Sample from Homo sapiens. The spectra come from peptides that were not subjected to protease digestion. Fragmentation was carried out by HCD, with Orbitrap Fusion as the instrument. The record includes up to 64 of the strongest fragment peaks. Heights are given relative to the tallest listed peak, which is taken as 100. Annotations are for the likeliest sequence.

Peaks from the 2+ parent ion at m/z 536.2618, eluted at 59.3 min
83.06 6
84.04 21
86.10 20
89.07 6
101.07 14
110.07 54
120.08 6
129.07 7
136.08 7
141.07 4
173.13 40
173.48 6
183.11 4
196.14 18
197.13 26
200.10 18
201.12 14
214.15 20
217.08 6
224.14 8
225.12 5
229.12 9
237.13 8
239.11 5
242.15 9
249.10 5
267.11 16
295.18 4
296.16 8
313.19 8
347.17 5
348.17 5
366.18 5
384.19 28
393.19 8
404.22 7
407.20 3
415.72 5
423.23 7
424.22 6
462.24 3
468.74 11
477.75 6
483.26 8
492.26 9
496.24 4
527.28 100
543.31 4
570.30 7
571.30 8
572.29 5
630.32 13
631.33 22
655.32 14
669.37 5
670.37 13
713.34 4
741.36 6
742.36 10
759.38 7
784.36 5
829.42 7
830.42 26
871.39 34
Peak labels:
393.19: y3
492.26: y4
655.32: y5
784.36: y6
871.39: y7
201.12: b2
183.11: b2-H2O
173.13: a2
84.04: E-H2O immonium
86.10: L/I immonium
136.08: Y immonium
Best match: SLSEYVSRM - very strong
Modifications: none
Monoisotopic mass: 1070.5066 Da
Precursor mass error: +2.2 ppm
Intensity explained: 22%
Backbone bonds with an ion: 5 of 8
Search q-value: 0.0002
From protein: Heat shock protein HSP 90-beta (HSP90AB1, P08238)
Protein's organism: Homo sapiens
Precursor neutral mass: 1070.509 Da
Further peaks fit a co-eluting peptide: QLAQFVHEV (2+, m/z 535.79): b2 242.15, b3 313.19, y3 384.19, y4 483.26, y5 630.32, y7 829.42